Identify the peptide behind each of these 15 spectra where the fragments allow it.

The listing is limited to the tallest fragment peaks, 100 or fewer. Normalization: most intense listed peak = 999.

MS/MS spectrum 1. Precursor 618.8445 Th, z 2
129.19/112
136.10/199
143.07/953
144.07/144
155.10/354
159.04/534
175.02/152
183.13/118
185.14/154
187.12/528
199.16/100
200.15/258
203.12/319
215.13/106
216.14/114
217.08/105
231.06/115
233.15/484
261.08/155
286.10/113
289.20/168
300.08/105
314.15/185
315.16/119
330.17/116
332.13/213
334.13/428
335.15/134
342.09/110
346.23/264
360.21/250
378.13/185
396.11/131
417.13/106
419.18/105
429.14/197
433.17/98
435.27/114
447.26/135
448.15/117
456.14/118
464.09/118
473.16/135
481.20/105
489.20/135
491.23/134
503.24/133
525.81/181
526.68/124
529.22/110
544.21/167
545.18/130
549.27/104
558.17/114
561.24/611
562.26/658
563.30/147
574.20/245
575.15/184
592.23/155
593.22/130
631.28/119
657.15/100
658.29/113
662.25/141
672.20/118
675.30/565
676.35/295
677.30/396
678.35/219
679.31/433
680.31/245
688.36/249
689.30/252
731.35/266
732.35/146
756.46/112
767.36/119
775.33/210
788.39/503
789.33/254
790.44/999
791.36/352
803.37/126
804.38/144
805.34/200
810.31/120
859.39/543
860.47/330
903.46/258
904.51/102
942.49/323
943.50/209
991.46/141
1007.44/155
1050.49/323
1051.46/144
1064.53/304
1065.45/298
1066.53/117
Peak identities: no assignments
Peptide: none found

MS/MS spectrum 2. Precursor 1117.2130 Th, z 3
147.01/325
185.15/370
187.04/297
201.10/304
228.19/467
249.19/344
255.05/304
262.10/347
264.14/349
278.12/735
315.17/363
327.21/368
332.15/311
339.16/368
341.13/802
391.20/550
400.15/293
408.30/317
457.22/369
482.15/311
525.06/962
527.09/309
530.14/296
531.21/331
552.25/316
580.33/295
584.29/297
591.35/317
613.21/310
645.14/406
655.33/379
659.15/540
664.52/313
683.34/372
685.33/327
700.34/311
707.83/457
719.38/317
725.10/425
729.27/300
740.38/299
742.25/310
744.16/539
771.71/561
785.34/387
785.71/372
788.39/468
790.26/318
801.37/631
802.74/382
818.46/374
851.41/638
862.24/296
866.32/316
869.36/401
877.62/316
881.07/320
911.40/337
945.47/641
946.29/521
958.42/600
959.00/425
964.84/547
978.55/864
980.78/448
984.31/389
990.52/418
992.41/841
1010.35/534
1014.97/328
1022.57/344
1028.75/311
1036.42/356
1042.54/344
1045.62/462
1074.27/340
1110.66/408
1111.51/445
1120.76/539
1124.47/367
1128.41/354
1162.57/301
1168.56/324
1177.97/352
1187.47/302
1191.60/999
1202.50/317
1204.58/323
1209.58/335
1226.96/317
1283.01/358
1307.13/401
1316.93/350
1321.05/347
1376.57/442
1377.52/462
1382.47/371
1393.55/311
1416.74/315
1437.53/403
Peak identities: no assignments
Peptide: unidentified

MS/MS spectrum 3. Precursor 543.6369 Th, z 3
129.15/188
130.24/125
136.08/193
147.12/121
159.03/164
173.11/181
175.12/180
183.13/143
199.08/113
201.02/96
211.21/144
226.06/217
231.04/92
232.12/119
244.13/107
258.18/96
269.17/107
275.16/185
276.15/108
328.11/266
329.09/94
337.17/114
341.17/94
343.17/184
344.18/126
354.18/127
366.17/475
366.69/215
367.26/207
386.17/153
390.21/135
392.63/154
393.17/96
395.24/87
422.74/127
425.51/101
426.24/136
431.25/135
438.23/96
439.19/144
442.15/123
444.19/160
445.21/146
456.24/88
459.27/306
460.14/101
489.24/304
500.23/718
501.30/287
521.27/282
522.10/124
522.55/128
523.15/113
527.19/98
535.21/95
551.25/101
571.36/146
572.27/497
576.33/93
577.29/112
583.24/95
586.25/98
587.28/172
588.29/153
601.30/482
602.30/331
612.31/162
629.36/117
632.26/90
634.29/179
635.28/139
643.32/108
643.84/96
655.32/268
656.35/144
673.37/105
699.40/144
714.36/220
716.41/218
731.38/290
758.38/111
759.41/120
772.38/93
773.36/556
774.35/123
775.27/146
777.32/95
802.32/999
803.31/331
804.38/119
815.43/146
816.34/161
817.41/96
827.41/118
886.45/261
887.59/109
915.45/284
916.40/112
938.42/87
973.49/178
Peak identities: y1 +K 147.12 | y2 +Q 275.16 | y4 +PQ 500.23 | y5 +T 601.30 | y6 +L 714.36 | y7 +L 827.41 | b2 +RS 244.13 | b5 +SGA 459.27 | b6 +I 572.27 | b7 +T 673.37 | b7^2 337.17 | b8 +E 802.32 | b9 +L 915.45 | y3-17 386.17 | y5-18 583.24 | b2-18 226.06 | b5-17 442.15 | b5 M+1 460.14 | y4 M+1 501.30 | b8 M+1 803.31 | b9 M+1 916.40
Peptide: RSSGAITELLTPQQK (0.99)
Modifications: none
Molecular formula: C69H121N21O24
Intensity explained: 32%
Backbone bonds with an ion: 10 of 14
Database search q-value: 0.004
Stretches of unproven order: R1-S2, S3-A5, P12-Q13

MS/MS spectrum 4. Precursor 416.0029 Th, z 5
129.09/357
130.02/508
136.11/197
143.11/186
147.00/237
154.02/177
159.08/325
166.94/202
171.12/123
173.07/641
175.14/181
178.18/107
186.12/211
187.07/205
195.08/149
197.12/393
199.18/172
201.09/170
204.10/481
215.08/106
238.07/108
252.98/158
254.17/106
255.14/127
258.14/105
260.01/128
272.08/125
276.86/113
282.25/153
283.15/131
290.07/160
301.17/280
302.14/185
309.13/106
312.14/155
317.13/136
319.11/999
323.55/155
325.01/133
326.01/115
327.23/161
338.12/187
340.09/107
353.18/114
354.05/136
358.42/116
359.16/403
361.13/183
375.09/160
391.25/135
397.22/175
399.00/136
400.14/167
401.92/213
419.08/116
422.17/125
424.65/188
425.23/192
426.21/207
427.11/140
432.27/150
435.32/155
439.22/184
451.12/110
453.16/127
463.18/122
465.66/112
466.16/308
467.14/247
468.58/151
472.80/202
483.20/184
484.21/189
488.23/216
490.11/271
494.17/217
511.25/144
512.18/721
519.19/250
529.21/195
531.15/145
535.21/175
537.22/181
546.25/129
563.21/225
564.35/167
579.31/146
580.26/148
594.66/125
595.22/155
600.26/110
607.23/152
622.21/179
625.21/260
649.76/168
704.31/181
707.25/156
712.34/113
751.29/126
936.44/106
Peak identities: no assignments
Peptide: no peptide assigned

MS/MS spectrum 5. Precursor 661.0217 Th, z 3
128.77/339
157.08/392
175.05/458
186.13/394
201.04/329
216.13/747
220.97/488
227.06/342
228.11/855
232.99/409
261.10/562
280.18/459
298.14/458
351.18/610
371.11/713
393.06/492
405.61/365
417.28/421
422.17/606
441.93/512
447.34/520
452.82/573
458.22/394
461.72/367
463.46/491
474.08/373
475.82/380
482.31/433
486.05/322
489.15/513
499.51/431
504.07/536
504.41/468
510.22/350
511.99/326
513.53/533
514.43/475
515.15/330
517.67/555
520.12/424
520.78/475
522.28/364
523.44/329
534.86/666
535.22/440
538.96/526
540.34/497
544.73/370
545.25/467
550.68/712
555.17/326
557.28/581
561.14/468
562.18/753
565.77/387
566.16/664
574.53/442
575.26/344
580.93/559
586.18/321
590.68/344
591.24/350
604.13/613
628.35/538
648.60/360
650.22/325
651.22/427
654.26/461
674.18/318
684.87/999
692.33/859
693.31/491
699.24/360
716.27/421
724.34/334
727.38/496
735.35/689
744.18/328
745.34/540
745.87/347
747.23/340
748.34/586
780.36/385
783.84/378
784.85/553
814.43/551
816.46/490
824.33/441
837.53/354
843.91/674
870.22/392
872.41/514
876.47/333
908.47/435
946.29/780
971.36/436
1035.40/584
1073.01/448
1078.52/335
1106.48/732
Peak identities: no assignments
Peptide: unknown

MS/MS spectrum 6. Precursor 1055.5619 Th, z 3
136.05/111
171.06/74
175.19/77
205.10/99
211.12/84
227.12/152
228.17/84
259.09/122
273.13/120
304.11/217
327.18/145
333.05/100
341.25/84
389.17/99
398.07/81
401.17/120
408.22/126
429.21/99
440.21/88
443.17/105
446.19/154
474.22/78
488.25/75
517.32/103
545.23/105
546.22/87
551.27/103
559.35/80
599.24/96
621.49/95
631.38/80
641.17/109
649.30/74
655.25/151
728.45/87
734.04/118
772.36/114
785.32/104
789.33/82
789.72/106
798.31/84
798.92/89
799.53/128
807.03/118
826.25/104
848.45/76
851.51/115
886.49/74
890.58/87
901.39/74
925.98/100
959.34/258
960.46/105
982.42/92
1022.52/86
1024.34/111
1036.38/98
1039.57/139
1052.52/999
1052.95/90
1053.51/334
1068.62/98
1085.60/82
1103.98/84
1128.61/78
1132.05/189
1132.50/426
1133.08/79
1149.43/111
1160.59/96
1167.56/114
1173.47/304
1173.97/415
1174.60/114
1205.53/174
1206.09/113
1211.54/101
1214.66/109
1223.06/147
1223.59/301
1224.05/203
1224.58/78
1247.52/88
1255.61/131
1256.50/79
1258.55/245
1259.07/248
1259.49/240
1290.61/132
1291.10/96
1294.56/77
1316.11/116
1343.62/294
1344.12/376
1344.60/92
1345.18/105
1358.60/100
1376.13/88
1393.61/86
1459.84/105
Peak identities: no assignments
Peptide: unknown

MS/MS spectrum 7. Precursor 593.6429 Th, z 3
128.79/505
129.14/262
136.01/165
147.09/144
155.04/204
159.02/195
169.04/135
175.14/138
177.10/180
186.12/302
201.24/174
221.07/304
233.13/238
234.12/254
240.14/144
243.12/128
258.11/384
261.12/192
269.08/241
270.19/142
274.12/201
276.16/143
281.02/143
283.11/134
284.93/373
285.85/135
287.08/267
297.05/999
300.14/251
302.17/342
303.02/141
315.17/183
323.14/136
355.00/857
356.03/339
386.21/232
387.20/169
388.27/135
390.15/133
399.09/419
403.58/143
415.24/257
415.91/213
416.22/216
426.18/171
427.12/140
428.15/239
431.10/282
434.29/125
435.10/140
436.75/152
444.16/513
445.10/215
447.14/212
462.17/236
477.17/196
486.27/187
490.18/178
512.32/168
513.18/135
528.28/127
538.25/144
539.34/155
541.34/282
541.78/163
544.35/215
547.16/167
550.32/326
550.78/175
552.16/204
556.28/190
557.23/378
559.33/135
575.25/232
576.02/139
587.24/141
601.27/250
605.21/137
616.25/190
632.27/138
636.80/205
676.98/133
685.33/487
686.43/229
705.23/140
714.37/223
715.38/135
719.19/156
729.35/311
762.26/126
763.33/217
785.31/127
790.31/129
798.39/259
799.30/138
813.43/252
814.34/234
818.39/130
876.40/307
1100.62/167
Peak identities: no assignments
Peptide: no peptide assigned

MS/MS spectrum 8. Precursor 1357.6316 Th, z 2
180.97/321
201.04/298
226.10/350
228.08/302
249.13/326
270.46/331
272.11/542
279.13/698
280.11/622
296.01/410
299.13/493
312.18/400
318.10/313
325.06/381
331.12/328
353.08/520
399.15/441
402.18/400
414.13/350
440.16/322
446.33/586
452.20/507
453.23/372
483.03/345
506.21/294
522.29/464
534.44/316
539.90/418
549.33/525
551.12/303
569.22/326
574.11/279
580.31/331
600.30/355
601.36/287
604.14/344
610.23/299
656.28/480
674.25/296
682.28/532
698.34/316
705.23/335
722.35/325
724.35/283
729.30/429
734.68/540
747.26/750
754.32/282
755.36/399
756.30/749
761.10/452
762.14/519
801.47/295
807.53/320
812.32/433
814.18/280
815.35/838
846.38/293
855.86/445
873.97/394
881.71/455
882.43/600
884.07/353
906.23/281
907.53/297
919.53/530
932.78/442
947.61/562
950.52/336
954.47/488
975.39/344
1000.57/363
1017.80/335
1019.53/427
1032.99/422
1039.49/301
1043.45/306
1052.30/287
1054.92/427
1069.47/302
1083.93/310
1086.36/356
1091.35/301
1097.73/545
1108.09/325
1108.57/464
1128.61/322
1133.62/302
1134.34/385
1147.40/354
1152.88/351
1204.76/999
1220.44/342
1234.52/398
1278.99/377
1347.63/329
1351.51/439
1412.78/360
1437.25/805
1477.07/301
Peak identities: no assignments
Peptide: unidentified

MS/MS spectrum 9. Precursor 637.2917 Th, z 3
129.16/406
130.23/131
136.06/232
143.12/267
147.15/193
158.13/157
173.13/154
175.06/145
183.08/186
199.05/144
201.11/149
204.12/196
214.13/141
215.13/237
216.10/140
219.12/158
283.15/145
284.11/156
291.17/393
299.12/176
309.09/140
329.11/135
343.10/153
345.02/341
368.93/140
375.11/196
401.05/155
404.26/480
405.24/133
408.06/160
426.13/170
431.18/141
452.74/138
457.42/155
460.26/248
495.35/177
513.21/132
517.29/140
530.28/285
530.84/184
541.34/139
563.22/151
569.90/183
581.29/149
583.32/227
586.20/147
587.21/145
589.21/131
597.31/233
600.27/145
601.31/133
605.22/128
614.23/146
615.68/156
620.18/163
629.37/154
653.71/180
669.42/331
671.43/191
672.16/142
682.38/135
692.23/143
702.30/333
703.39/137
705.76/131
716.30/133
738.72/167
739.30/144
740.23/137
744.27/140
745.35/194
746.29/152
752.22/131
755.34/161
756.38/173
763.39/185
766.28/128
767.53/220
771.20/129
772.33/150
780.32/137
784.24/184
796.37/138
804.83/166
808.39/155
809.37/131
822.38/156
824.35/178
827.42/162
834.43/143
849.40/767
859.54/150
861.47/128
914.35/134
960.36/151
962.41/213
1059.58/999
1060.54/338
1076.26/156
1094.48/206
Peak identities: no assignments
Peptide: none found

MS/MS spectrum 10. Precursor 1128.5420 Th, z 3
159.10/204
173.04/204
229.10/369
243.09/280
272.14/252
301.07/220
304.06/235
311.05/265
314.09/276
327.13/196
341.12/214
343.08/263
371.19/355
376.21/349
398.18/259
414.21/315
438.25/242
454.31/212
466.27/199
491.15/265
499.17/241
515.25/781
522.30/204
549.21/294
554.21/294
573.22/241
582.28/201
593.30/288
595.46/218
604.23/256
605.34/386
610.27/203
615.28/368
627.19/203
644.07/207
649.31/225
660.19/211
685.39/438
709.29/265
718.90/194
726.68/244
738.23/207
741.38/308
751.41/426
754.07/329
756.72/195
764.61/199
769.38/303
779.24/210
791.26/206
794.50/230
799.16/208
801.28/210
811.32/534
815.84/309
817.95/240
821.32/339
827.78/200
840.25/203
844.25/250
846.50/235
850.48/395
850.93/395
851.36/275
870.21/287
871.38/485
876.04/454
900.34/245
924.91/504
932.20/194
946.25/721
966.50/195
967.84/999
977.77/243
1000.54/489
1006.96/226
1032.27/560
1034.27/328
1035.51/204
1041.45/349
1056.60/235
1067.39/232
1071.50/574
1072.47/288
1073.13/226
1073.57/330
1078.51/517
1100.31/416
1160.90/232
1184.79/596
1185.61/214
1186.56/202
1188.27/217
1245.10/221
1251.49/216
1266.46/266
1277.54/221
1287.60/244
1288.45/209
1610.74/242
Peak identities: no assignments
Peptide: not identified

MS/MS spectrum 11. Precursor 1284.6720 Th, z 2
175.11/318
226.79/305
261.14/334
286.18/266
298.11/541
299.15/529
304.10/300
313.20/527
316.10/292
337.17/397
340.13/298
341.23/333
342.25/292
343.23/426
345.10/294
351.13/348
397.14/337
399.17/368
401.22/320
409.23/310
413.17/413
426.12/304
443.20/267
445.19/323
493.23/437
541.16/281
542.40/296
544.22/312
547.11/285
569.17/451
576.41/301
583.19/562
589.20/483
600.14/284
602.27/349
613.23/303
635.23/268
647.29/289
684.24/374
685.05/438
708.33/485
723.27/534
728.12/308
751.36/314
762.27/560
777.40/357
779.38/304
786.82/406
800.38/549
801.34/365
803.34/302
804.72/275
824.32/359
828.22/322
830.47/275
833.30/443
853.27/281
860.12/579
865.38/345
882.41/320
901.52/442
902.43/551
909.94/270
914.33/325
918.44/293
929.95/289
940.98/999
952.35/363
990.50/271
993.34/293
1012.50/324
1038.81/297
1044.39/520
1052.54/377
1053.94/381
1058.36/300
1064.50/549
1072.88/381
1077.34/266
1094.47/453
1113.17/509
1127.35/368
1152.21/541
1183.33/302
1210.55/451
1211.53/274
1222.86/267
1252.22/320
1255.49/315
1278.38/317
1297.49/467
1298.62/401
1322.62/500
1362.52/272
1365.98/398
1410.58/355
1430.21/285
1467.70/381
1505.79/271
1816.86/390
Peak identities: y1 +R 175.11 | y8 800.38 | y9 +T 901.52 | y12 +PPD 1210.55 | y13 +S 1297.49 | y14 +I 1410.58 | y15 +G 1467.70 | y18 +YSV 1816.86 | b6-18 635.23 | y8 M+1 801.34 | y12 M+1 1211.53 | y13 M+1 1298.62
Peptide: YTSPGFVYSVGISPPDTASVLAAIR (0.90)
Modifications: none
Molecular formula: C118H182N28O36
Intensity explained: 13%
Backbone bonds with an ion: 8 of 24
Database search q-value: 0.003
Stretches of unproven order: Y1-V7, Y8-V10, P14-D16, A18-I24

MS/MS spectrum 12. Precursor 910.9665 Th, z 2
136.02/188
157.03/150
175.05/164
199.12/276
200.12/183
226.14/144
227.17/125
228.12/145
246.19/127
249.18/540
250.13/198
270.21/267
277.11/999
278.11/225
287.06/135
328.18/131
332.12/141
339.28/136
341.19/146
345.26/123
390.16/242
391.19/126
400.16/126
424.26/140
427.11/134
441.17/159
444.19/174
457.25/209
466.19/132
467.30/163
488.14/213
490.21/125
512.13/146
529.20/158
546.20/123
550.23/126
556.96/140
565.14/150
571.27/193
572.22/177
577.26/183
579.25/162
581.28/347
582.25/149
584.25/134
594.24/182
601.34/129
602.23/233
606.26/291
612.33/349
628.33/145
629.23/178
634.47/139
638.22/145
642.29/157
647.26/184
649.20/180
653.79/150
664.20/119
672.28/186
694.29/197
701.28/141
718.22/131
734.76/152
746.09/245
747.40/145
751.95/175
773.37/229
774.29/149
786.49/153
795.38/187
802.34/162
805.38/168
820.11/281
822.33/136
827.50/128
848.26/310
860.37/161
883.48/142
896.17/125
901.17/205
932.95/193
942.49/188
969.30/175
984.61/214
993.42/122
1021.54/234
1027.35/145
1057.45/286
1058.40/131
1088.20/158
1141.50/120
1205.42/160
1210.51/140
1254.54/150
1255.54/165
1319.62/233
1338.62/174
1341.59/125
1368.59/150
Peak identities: no assignments
Peptide: not identified

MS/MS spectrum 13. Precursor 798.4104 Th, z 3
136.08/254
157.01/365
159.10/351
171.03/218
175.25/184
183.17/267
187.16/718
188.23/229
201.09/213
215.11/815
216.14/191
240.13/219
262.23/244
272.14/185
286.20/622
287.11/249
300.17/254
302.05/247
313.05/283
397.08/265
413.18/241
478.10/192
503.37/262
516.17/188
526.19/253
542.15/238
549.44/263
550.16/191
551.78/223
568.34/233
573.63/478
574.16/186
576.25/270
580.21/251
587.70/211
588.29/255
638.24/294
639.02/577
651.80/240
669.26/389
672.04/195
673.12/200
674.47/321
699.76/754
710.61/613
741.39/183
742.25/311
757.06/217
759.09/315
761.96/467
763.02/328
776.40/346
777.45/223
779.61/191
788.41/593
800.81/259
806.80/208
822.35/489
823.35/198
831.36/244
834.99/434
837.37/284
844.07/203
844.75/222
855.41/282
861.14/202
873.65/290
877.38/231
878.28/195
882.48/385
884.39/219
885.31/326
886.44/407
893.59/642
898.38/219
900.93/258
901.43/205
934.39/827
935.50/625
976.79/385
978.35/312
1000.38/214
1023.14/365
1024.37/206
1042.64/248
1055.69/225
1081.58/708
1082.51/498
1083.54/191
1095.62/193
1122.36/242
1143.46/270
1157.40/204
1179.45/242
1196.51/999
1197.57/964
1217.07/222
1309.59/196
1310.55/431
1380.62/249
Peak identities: no assignments
Peptide: unassigned

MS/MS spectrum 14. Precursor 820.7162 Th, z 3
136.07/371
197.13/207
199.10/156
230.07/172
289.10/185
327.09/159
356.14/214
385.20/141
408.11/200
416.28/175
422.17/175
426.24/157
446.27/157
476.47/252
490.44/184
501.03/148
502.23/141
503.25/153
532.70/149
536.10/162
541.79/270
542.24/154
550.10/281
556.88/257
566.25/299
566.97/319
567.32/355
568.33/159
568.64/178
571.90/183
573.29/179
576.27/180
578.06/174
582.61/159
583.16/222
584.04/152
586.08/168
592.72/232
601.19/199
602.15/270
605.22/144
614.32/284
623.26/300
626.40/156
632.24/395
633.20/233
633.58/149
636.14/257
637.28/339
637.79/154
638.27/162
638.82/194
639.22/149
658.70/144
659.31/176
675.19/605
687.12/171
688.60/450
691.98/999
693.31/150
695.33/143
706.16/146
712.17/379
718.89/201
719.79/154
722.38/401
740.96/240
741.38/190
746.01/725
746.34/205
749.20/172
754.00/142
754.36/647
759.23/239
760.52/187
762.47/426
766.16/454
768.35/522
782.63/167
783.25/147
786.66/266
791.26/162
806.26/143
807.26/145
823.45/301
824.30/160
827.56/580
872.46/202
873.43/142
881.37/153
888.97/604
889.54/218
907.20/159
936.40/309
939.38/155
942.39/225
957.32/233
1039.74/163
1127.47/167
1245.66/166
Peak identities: no assignments
Peptide: no reliable match

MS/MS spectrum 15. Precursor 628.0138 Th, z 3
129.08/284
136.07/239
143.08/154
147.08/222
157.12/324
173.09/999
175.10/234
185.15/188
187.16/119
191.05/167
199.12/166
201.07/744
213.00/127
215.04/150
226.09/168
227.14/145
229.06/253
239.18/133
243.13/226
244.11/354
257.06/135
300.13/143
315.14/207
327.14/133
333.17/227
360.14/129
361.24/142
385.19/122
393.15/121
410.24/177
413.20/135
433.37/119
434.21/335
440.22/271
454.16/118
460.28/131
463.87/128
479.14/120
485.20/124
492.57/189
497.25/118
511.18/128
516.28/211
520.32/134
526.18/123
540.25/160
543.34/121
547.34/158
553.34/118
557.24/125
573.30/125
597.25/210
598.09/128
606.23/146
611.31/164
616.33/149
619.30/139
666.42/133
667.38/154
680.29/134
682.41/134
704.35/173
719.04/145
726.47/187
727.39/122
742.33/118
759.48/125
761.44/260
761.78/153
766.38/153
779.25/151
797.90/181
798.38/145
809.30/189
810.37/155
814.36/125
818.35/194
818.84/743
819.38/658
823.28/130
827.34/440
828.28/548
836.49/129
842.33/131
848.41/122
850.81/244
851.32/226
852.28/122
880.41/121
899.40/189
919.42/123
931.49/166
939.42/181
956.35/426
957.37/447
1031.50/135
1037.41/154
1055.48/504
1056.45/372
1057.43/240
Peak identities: no assignments
Peptide: no confident match

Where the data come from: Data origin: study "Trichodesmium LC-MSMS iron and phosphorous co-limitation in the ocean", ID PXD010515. The origin of the sample is Trichodesmium erythraeum IMS101. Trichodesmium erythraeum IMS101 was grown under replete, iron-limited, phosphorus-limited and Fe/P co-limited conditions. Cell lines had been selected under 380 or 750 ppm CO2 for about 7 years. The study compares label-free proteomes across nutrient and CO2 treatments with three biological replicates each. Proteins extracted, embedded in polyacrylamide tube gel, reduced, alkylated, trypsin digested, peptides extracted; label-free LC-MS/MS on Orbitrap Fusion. Enzyme: trypsin. Mass spectrometer used: Orbitrap Fusion. Fragment m/z values are accurate only to about 0.5.